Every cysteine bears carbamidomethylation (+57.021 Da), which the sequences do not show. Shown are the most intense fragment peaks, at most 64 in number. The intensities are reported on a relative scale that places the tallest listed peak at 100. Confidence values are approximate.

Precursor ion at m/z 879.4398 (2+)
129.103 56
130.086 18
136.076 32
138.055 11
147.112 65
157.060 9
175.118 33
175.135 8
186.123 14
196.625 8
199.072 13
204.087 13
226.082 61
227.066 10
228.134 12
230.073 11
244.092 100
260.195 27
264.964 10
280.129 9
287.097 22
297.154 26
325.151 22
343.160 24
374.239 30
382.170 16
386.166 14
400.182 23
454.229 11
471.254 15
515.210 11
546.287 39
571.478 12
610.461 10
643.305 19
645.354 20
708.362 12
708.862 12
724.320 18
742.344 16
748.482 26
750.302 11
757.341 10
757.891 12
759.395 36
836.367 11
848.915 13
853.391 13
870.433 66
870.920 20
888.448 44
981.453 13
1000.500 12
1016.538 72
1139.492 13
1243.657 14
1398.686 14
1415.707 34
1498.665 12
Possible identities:
1. ENVGDNIKENVGDNIK, 99%
Elemental formula: C72H120N22O29
Explained intensity: 74%
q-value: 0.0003
Source protein: CPSF (Cleavage and polyadenylation specific factor), subunit A, putative (PF3D7_0317700, O77380)
Observed mass: 1756.865 Da
Residues whose order the peaks leave open: E1-N2, N6-I7, G12-D13
Ion assignments:
129.103 → y1-H2O
130.086 → y1-NH3
147.112 → y1
226.082 → b2-H2O
227.066 → b2-NH3
228.134 → NI internal
244.092 → b2
260.195 → y2
287.097 → GDN internal
325.151 → b3-H2O
343.160 → b3
374.239 → y3
382.170 → b4-H2O
386.166 → NVGD internal
400.182 → b4
471.254 → y4-H2O
515.210 → b5
546.287 → y5
645.354 → y6
708.362 → y13^2
708.862 → y13^2 iso1
724.320 → b7-H2O
742.344 → b7
757.891 → y14^2
759.395 → y7
853.391 → b8-NH3
870.433 → b8
870.920 → precursor-NH3^2
888.448 → y8
981.453 → b9-H2O
1016.538 → y9
1243.657 → y11
1398.686 → y13-NH3
1415.707 → y13
1498.665 → b14

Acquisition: Sample origin: Plasmodium falciparum 3D7. Sample details: material: asexual blood-stage parasites (saponin-isolated); genotype: PfCullin-2-cDDHA knock-in (HA-tagged); treatment: bait PfCullin-2-HA; extract: anti-HA immunoprecipitate. Enzyme: trypsin. Data were collected with HCD fragmentation on Q Exactive HF.